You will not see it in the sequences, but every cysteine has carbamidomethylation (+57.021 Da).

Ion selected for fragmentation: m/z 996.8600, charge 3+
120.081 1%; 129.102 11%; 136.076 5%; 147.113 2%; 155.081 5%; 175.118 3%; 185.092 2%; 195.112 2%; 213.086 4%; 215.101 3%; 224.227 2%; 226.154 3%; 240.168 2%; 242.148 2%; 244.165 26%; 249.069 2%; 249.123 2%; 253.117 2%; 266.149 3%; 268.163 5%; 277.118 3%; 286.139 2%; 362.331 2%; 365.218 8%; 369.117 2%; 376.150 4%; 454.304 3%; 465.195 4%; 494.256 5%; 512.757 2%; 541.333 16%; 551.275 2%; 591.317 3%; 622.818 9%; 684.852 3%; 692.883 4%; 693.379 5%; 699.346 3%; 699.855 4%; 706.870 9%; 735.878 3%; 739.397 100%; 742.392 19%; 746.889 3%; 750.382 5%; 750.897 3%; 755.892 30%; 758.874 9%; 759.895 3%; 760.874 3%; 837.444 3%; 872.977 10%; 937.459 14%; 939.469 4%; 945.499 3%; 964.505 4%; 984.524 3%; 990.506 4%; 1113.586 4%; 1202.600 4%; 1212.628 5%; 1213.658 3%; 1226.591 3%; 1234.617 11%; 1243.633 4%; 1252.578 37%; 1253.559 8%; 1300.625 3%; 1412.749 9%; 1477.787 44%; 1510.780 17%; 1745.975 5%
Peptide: [Acetyl]-GKDAASSTKVDAAPGIPPAVESIQDSPLPK
Probability: 90%
Elemental formula: C130H214N34O46 | Mass error: +4.4 ppm | Protein's organism: Homo sapiens | Observed mass: 2987.558 Da | Residues the ladder does not order: G1-V10, D11-A13, P14-G15, P17-A19, S22-D25, P27-L28
Matched peaks: 129.102 (y1-18) | 147.113 (y1) | 155.081 (int(PG)) | 185.092 (int(SP)) | 195.112 (int(PP)) | 215.101 (int(VD)) | 226.154 (y2-18) | 242.148 (int(IQ)) | 244.165 (y2) | 266.149 (int(PPA)) | 268.163 (int(PGI)) | 286.139 (int(VDA)) | 365.218 (int(PGIP)) | 454.304 (y4) | 494.256 (b10^2) | 541.333 (y5) | 622.818 (b13^2) | 699.855 (b15^2) | 739.397 (y14^2) | 872.977 (y17^2) | 984.524 (y9) | 1113.586 (y10) | 1212.628 (y11) | 1226.591 (b13-18) | 1412.749 (b29-18^2) | 1477.787 (y14)

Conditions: Biological source: Homo sapiens. Digested with trypsin. Fragment ions were generated by HCD.